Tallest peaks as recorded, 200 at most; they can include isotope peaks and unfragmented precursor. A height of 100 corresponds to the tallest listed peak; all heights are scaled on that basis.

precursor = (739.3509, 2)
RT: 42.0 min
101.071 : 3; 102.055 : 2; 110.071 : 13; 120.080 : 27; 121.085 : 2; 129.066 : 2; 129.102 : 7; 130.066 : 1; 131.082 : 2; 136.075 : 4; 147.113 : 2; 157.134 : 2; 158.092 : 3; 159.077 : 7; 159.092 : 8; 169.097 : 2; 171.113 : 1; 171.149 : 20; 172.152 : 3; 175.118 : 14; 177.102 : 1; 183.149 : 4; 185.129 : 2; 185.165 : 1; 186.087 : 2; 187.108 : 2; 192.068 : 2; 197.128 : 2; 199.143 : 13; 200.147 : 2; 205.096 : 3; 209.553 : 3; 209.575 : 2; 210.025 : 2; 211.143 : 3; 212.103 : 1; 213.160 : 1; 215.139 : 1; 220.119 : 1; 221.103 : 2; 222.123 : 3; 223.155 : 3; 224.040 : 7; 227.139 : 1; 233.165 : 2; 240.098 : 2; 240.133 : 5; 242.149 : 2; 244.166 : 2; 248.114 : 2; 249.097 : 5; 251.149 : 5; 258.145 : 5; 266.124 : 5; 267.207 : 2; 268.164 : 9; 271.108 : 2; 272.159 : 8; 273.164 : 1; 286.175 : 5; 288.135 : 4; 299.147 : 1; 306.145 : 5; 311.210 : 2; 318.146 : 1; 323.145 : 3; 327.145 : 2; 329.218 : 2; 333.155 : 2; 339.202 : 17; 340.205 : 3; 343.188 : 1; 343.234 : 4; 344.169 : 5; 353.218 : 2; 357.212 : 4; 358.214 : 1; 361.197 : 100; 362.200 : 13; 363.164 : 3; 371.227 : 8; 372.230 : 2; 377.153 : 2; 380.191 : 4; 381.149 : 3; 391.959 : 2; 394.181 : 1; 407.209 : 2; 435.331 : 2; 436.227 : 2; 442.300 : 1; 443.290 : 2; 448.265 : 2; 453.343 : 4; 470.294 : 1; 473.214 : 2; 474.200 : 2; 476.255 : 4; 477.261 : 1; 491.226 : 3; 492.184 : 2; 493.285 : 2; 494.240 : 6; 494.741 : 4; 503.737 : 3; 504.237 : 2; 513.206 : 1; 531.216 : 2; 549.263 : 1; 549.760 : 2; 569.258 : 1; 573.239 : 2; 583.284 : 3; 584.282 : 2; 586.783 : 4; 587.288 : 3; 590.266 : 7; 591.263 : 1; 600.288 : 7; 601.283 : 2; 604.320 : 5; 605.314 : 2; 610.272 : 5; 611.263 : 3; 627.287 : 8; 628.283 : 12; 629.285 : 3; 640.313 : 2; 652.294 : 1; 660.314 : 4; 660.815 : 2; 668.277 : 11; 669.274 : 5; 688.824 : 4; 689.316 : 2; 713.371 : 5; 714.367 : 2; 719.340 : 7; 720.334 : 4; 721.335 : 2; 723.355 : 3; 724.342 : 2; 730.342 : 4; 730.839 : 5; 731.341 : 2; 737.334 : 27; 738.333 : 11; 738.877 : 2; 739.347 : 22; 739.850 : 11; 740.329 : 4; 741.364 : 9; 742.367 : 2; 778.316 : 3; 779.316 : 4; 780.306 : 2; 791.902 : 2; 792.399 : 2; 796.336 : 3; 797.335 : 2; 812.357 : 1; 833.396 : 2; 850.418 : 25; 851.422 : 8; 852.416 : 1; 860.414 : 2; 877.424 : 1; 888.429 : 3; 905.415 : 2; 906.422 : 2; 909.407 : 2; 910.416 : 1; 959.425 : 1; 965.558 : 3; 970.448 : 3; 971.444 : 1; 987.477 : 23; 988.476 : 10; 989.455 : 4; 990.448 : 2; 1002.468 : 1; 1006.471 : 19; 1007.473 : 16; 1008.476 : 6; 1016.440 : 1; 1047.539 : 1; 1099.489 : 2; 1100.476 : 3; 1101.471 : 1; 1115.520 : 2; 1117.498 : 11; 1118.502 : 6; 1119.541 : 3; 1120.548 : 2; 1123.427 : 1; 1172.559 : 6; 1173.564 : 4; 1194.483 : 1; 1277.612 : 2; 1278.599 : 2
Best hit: TGFGQHLFNDWR [near certain, 99%]
Modified residues: none
Elemental formula: C68H92N20O18
Calculated monoisotopic mass: 1476.6898 Da
Precursor error: -1.8 ppm
Explained intensity: 56%
Bond coverage: 11 of 11
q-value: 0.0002
Neutral mass: 1476.687 Da
Identified fragments:
101.071 immonium Q
110.071 immonium H
120.080 immonium F
121.085 immonium F 13C
131.082 a2
158.092 y1-NH3
159.077 b2
159.092 immonium W
175.118 y1
177.102 internal GF-CO
186.087 internal GQ
205.096 internal GF
223.155 internal HL-CO
251.149 internal HL
266.124 internal QH
288.135 b3-H2O
306.145 b3
323.145 internal GQH
333.155 internal FGQ
343.188 y2-H2O
344.169 y2-NH3
361.197 y2
362.200 y2 13C
363.164 b4
436.227 internal GQHL
473.214 b5-H2O
474.200 b5-NH3
491.226 b5
494.240 y7^2+
494.741 y7^2+ 13C
549.263 y8-H2O^2+
549.760 y8-NH3^2+
573.239 y4-NH3
586.783 y9^2+
587.288 y9^2+ 13C
590.266 y4
600.288 a6
610.272 b6-H2O
611.263 b6-NH3
628.283 b6
629.285 b6 13C
652.294 b11^2+
660.314 y10^2+
660.815 y10^2+ 13C
688.824 y11^2+
713.371 a7
723.355 b7-H2O
724.342 b7-NH3
730.342 prec-H2O^2+
730.839 prec-NH3^2+
731.341 prec-NH3^2+ 13C
737.334 y5
738.333 y5 13C
739.347 prec^2+
739.850 prec^2+ 13C
741.364 b7
742.367 b7 13C
833.396 y6-NH3
850.418 y6
851.422 y6 13C
888.429 b8
970.448 y7-NH3
971.444 y7-NH3 13C
987.477 y7
988.476 y7 13C
1002.468 b9
1099.489 b10-H2O
1100.476 b10-NH3
1101.471 b10-NH3 13C
1115.520 y8
1117.498 b10
1118.502 b10 13C
1172.559 y9
1173.564 y9 13C

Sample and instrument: Digestion enzyme: trypsin. The instrument used was Q Exactive HF.